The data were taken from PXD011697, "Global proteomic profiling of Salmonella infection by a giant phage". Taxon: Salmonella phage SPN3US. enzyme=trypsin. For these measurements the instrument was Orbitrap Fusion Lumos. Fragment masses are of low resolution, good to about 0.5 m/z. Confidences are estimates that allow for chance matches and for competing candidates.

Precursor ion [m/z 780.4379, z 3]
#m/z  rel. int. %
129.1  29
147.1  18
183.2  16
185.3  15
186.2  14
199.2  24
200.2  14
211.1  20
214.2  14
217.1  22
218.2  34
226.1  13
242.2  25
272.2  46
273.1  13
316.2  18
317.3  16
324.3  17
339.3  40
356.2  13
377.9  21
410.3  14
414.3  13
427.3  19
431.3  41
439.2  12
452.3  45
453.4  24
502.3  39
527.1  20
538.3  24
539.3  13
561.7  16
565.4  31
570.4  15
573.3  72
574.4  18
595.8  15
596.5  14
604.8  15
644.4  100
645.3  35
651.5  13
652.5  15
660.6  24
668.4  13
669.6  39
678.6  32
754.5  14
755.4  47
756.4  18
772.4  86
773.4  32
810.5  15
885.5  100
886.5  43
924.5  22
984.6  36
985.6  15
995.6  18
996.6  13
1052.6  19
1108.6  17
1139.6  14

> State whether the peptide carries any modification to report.
No reportable modification.

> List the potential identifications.
KPLIISGTNAGSSEVIQAAANVAK [firm, 99%]

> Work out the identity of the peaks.
y1-18 (129.1), y1 (147.1), y2 (218.2), b2 (226.1), b3 (339.3), y4-17 (414.3), y4 (431.3), b4 (452.3), y5 (502.3), b5 (565.4), b12^2 (570.4), y6 (573.3), y6 iso1 (574.4), b13-18^2 (604.8), y7 (644.4), y7 iso1 (645.3), b6 (652.5), b14-18^2 (669.6), b14^2 (678.6), y8-18 (754.5), y8-17 (755.4), y8-17 iso1 (756.4), y8 (772.4), y8 iso1 (773.4), b8 (810.5), y9 (885.5), y9 iso1 (886.5), b9 (924.5), y10 (984.6), y10 iso1 (985.6), b10 (995.6), b10 iso1 (996.6), b11 (1052.6), b12 (1139.6)